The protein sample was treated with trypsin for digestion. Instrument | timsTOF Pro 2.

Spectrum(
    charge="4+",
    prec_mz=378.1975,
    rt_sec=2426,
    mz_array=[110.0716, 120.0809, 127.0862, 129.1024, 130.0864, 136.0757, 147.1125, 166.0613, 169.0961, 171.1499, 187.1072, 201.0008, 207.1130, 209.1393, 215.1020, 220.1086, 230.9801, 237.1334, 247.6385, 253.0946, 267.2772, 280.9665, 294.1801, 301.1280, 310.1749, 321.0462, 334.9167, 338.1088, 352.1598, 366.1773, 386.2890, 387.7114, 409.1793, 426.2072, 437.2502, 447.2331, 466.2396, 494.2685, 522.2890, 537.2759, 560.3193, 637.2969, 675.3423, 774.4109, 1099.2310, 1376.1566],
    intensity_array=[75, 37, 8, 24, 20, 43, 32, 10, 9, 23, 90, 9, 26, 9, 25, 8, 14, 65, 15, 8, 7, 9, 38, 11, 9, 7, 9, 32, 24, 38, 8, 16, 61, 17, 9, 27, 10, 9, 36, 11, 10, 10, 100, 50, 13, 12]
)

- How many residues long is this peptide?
  13 amino acid residues.

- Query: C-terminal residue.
  Lysine, symbol K.

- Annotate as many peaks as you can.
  {"147.1125": "y1+ +K", "310.1749": "y2+ +Y", "447.2331": "y3+ +H", "560.3193": "y4+ +L", "675.3423": "y5+ +D", "774.4109": "y6+ +V", "387.7114": "y6++", "237.1334": "b2+ +VH", "352.1598": "b3+ +D", "409.1793": "b4+ +G", "637.2969": "b6+ +ID", "129.1024": "y1-H2O+", "130.0864": "y1-NH3+", "209.1393": "a2+", "187.1072": "DV-CO internal", "215.1020": "DV internal", "301.1280": "HY internal", "366.1773": "DLH internal", "110.0716": "immonium H", "136.0757": "immonium Y"}

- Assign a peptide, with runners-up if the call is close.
  VHDGIDVVDLHYK
Assignment confidence: 99%
Also possible: -